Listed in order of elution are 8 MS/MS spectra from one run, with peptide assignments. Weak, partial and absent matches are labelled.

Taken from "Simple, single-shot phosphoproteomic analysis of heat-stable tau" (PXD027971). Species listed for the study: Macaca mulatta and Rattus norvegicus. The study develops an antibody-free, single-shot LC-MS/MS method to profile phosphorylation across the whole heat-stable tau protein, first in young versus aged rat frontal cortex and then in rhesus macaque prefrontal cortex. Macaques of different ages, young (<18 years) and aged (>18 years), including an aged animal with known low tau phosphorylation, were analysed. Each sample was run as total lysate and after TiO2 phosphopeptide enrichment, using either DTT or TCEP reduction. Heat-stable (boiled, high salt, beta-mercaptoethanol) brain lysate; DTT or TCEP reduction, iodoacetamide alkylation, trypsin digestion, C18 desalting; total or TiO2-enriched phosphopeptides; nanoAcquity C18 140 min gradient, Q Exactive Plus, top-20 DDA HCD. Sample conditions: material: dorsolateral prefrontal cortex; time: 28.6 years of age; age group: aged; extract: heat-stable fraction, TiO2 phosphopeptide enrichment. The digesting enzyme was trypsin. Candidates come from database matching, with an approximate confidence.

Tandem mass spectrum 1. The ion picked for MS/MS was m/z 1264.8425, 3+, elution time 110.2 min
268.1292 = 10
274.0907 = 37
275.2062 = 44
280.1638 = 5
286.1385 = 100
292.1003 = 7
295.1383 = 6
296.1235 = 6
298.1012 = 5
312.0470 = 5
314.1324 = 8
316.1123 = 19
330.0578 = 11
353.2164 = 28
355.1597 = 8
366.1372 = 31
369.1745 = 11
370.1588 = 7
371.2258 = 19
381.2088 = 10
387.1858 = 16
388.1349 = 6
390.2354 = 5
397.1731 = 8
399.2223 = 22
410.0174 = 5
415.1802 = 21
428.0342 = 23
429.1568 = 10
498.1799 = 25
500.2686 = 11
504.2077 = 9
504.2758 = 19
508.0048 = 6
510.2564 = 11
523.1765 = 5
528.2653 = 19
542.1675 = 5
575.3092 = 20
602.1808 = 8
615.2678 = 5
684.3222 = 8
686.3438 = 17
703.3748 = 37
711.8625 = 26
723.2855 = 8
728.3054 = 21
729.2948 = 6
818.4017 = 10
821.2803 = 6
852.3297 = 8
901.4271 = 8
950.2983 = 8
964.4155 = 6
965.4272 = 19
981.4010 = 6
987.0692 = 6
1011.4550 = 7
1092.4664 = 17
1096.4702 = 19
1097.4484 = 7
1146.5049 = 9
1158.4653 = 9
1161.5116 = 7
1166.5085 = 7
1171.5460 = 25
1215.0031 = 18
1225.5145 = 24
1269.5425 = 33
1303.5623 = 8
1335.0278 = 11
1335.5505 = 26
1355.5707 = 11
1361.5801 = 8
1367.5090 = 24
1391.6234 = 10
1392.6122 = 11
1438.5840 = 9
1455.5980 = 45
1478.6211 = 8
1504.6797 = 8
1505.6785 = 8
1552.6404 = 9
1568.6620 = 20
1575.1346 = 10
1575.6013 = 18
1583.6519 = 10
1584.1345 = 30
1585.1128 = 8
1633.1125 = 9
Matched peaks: 275.21 y2 +KK, 390.24 y3 +D, 504.28 y4 +N, 575.31 y5 +A, 703.37 y6 +Q, 818.40 y7 +D, 965.43 y8 +M(+15.99), 1096.47 y9 +M, 1225.51 y10 +E, 1455.60 y12 +TE, 728.31 y12²⁺, 1158.47 y20²⁺, 1335.55 y23²⁺ +PQE, 1633.11 y28²⁺, 286.14 b3 +EGV, 399.22 b4 +I, 528.27 b5 +E, 686.34 y6-NH3, 1161.51 y10-CH4SO, 1438.58 y12-NH3, 1504.68 y13-CH4SO, 1575.60 y27-H2O²⁺, 1584.13 y28-H3PO4²⁺, 268.13 b3-H2O, 381.21 b4-H2O, 510.26 b5-H2O, 371.23 a4, 500.27 a5, 298.10 int EN(+0.98)A-H2O, 316.11 int EN(+0.98)A, 355.16 int PQE, 1505.68 y13-CH4SO isotope
Best hit: EGVIEPDT(+79.97)DSPQEMGDEN(+0.98)AEITEEMM(+15.99)DQANDKK, tentative, 60%; or EGVIEPDTDS(+79.97)PQEMGDENAEITEEMM(+15.99)DQANDKK as its M+1 isotope, doubtful, 20%; or EGVIEPDT(+79.97)DSPQ(+0.98)EMGDENAEITEEMM(+15.99)DQANDKK, doubtful, 5%
Measured neutral mass: 3791.506 Da

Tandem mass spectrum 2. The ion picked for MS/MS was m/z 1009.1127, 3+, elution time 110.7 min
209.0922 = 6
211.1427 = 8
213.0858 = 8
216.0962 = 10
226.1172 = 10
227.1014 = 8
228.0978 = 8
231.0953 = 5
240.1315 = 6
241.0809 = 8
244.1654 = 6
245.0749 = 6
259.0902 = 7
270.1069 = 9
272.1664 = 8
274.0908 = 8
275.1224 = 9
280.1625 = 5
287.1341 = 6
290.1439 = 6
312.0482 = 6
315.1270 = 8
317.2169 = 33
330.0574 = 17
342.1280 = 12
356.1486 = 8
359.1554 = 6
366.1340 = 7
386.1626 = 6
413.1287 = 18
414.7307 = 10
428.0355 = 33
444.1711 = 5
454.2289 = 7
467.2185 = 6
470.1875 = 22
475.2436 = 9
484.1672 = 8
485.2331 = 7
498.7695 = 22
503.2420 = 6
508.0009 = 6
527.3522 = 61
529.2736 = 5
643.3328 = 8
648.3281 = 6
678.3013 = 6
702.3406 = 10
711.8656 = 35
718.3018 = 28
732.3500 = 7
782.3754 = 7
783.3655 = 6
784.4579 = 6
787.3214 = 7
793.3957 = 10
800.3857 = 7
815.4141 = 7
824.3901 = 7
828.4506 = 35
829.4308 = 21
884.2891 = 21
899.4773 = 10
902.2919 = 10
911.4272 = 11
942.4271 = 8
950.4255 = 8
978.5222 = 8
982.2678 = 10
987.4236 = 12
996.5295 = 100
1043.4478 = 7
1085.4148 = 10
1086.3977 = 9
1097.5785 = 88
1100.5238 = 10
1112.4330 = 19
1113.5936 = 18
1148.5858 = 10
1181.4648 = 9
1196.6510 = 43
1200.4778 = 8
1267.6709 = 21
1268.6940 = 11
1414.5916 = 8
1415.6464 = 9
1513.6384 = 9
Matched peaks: 317.22 y3 +LGK, 527.35 y5 +PI, 784.46 y7 +EQ, 899.48 y8 +D, 996.53 y9 +P, 498.77 y9²⁺, 1097.58 y10 +T, 1196.65 y11 +V, 1267.67 y12 +A, 259.09 b2 +EE, 978.52 y9-H2O, 241.08 b2-H2O, 413.13 b4-H2O, 484.17 b5-H2O, 902.29 b9-H3PO4, 982.27 b9-H2O, 1112.43 b11-H3PO4, 231.10 a2, 211.14 int PL, 213.09 int PD, 216.10 int SQ, 226.12 int QP, 245.07 int ED, 287.13 int SQA, 342.13 int PDE, 470.19 int PDEQ
Best hit: EEGDASEDS(+79.97)PLSSASSQAVTPDEQPILGK as its M+1 isotope, tentative, 55%; or EEGDAS(+79.97)EDSPLSSASSQAVTPDEQPILGK as its M+1 isotope, doubtful, 20%
Measured neutral mass: 3024.316 Da (M+1 peak)

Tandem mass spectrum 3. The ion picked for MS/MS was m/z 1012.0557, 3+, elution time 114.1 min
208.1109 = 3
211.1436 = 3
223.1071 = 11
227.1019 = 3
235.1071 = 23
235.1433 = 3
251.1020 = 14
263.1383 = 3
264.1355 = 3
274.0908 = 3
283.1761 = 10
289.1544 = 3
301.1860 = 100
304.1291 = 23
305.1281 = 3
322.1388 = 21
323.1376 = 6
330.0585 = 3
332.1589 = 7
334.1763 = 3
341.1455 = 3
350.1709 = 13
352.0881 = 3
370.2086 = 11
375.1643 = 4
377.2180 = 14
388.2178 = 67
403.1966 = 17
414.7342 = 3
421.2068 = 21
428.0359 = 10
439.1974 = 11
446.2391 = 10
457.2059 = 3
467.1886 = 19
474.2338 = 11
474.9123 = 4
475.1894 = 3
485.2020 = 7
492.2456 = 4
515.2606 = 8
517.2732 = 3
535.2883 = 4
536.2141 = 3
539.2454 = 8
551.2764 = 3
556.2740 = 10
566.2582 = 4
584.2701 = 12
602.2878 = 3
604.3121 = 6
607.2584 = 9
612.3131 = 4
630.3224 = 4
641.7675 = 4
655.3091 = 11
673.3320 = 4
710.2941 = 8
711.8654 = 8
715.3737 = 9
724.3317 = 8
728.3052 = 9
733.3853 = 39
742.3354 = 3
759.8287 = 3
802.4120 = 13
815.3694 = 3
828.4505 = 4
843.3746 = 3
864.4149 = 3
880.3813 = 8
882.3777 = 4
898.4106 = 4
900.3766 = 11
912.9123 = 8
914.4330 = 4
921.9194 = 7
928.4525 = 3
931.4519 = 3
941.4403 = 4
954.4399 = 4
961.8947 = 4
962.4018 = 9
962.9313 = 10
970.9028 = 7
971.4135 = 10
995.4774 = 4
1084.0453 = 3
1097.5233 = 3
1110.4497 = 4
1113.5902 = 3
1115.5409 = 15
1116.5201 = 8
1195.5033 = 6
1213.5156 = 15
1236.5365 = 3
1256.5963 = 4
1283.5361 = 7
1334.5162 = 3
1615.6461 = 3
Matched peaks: 301.19 y3 +PGK, 388.22 y4 +S, 535.29 y5 +F, 733.39 y7 +PT, 900.38 y8 +S(+79.97), 1213.52 y11 +PSE, 607.26 y11²⁺, 235.11 b2 +AY, 322.14 b3 +S, 485.20 b4 +Y, 584.27 b5 +V, 655.31 b6 +A, 742.34 b7 +S, 283.18 y3-H2O, 370.21 y4-H2O, 517.27 y5-H2O, 715.37 y7-H2O, 802.41 y8-H3PO4, 882.38 y8-H2O, 931.45 y9-H3PO4, 1115.54 y11-H3PO4, 1195.50 y11-H2O, 641.77 y12-H3PO4²⁺, 970.90 y18-H3PO4²⁺, 304.13 b3-H2O, 467.19 b4-H2O, 566.26 b5-H2O, 724.33 b7-H2O, 457.21 a4, 556.27 a5, 211.14 int PL, 223.11 int YS-CO, 235.14 int YV-CO, 251.10 int YS, 263.14 int YV, 332.16 int FSP, 334.18 int YVA, 350.17 int SYV, 352.09 int SS(+79.97)P, 421.21 int SYVA
Best hit: AYSYVASSS(+79.97)PPLS(+79.97)PSS(+79.97)PSES(+79.97)PTFSPGK, leaning, 75%; or AYSYVASS(+79.97)SPPLS(+79.97)PSS(+79.97)PSES(+79.97)PTFSPGK, doubtful, 15%
Measured neutral mass: 3033.145 Da

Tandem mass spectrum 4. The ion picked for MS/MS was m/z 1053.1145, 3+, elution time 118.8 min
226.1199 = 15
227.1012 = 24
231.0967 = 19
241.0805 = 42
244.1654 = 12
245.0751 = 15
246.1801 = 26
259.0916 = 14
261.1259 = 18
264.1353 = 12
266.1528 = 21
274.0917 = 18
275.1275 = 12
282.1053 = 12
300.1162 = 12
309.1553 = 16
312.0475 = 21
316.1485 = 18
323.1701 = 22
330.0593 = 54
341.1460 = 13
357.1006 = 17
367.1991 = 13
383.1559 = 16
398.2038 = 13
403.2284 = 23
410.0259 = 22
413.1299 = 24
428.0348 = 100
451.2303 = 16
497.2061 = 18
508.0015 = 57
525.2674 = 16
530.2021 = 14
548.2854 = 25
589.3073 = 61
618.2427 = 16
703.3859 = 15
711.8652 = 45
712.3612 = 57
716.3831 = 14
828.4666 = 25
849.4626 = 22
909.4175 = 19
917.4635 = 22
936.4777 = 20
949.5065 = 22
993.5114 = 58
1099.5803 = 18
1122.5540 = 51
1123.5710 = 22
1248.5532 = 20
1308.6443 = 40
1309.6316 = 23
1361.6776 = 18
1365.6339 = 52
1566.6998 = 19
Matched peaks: 403.23 y3 +VER, 589.31 y4 +W, 849.46 y6 +FI, 936.48 y7 +S, 993.51 y8 +G, 1122.55 y9 +E, 1308.64 y11 +GE, 1365.63 y12 +G, 1566.70 y15 +GGS, 530.20 b5, 413.13 b4-H2O, 909.42 b9-H3PO4
Best hit: EGEDVPRGS(+79.97)PEGDGQGGSGGEEGSFIWVER as its M+1 isotope, fairly confident, 85%
Modified residues: phosphorylation on S9; Monoisotopic mass: 3155.3105 Da; Intensity explained: 28%; Bond coverage: 10 of 29; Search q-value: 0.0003; Measured neutral mass: 3156.322 Da (M+1 peak); Order not fixed by the main ion series: E1-V5, P6-Q15, G16-S18, G20-E21, F25-I26, V28-R30

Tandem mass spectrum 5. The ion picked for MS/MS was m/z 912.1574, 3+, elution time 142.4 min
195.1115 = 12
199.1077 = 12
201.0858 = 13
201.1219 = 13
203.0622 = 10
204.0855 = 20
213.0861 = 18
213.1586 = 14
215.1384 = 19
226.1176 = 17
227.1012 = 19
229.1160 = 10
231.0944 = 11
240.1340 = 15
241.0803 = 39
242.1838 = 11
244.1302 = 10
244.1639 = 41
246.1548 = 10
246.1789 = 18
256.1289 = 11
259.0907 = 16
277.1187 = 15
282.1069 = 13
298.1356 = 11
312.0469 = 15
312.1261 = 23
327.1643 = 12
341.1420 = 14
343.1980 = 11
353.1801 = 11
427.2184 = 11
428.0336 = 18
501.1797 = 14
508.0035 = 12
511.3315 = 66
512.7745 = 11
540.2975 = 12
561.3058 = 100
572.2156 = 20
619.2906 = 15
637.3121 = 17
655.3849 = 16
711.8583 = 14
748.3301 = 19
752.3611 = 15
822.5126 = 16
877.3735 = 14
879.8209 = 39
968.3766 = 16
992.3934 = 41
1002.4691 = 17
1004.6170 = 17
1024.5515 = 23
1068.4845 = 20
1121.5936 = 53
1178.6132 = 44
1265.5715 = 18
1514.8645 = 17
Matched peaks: 655.38 y6, 1024.55 y11, 512.77 y11²⁺, 1121.59 y12 +P, 561.31 y12²⁺, 1178.61 y13 +G, 511.33 b4, 822.51 b7 +PTL, 427.22 y9-NH3²⁺, 1004.62 b9-H3PO4, 1514.86 b14-H3PO4, 226.12 int APG, 256.13 int SAP, 341.14 int PQD, 353.18 int PGPT
Best hit: RQLIPTLLS(+79.97)PQDLGPPGGSAPGPTRK as its M+1 isotope, fairly confident, 90%
Modified residues: phosphorylation on S9; Monoisotopic mass: 2732.4375 Da; Intensity explained: 36%; Bond coverage: 6 of 25; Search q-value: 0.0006; From protein: SRC kinase signaling inhibitor 1 (SRCIN1, F7AKD9); Residues: 1196-1221; Measured neutral mass: 2733.450 Da (M+1 peak); Order not fixed by the main ion series: R1-I4, P5-L7, L8-L13, P16-A20, P21-K26

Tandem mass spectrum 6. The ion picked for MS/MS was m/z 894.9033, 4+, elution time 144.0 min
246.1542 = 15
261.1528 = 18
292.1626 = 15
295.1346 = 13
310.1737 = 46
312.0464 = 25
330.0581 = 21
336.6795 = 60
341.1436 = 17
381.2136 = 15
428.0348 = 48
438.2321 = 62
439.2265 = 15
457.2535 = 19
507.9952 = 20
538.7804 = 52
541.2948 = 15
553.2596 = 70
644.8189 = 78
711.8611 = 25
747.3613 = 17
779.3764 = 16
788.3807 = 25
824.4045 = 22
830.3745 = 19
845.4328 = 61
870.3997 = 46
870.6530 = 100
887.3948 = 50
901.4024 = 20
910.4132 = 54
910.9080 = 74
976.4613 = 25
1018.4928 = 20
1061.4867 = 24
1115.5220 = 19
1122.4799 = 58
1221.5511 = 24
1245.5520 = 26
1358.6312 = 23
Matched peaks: 310.17 y2 +YK, 381.21 y3 +A, 438.23 y4 +G, 553.26 y5 +N(+0.98), 336.68 b5²⁺, 457.25 b7²⁺ +IQ, 538.78 b8²⁺ +Y, 644.82 b10²⁺ +PD, 788.38 b13²⁺ +ATD, 910.41 b15²⁺ +ED, 292.16 y2-H2O, 1122.48 y10-H2O, 1221.55 y11-H2O, 1358.63 y12-H2O, 779.38 b13-H2O²⁺, 901.40 b15-H2O²⁺, 870.40 prec-H3PO4⁴⁺, 870.65 prec-H3PO4⁴⁺ isotope, 910.91 b15²⁺ isotope
Best hit: FRRPDIQYPDATDEDIT(+79.97)SHVESEELN(+0.98)GAYK, fairly confident, 85%
Modified residues: phosphorylation on T17 and deamidation on N26; Monoisotopic mass: 3575.5730 Da; Intensity explained: 62%; Bond coverage: 10 of 29; From protein: Osteopontin isoform a (SPP1, F7F5M6); Residues: 174-203; Measured neutral mass: 3575.584 Da; Order not fixed by the main ion series: F1-D5, I6-Q7, P9-D10, A11-D13, E14-D15, I16-L25, Y29-K30

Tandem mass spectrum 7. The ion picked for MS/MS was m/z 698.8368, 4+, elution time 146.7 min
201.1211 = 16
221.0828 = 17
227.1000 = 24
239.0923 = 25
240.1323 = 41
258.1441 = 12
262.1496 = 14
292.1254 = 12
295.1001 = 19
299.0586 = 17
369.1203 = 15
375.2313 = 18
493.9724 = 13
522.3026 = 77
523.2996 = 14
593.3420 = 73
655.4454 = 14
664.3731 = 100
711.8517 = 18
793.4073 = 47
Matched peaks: 262.15 y2 +SR, 375.23 y3 +L, 522.30 y4 +F, 593.34 y5 +A, 664.37 y6 +A, 793.41 y7 +E, 258.14 b2 +EK, 240.13 b2-H2O, 201.12 int LS, 227.10 int PE
Best hit: EKPELS(+79.97)EPSHLNGPSSDLEAAFLSR as its M+2 isotope, doubtful, 30%; or EKPELSEPS(+79.97)HLNGPSSDLEAAFLSR as its M+2 isotope, doubtful, 20%; or EKPELSEPSHLNGPS(+79.97)SDLEAAFLSR as its M+2 isotope, doubtful, 15%; or EKPELS(+79.97)EPSHLN(+0.98)GPSSDLEAAFLSR as its M+1 isotope, doubtful, 10%
Measured neutral mass: 2791.318 Da (M+2 peak)

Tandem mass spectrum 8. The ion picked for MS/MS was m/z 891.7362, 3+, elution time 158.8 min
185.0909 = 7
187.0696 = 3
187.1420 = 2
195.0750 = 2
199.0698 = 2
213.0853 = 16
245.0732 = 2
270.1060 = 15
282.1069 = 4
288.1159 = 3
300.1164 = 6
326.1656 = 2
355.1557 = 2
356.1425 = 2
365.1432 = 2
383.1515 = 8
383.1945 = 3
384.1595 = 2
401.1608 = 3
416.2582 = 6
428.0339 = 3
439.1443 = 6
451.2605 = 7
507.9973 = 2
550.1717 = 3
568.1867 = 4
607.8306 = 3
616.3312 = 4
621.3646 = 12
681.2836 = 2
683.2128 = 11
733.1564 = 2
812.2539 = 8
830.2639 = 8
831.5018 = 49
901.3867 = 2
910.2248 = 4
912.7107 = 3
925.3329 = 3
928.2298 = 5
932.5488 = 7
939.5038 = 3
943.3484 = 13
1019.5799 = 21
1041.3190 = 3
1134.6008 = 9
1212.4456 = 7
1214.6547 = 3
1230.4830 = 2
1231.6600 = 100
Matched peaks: 451.26 y3 +YLR, 621.36 y5 +GL, 831.50 y7 +PL, 416.26 y7²⁺, 932.55 y8 +T, 1019.58 y9 +S, 1134.60 y10 +D, 1231.66 y11 +P, 616.33 y11²⁺, 928.23 b7, 1041.32 b8 +L, 830.26 b7-H3PO4, 910.22 b7-H2O, 943.35 b8-H3PO4, 185.09 int PD-CO, 187.07 int GE, 213.09 int PD, 245.07 int ED, 270.11 int GET-H2O, 282.11 int PDS-H2O, 288.12 int GET, 300.12 int PDS, 326.17 int LPD, 401.16 int PDST
Best hit: EES(+79.97)EEDELGETLPDSTPLGLYLR as its M+1 isotope, fairly confident, 90%
Modified residues: phosphorylation on S3; Monoisotopic mass: 2671.1790 Da; Intensity explained: 77%; Bond coverage: 9 of 22; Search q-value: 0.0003; From protein: Nestin (NES, A0A1D5Q2E6); Residues: 1384-1406; Measured neutral mass: 2672.187 Da (M+1 peak); Order not fixed by the main ion series: E1-E7, G9-L12, P17-L18, G19-L20, Y21-R23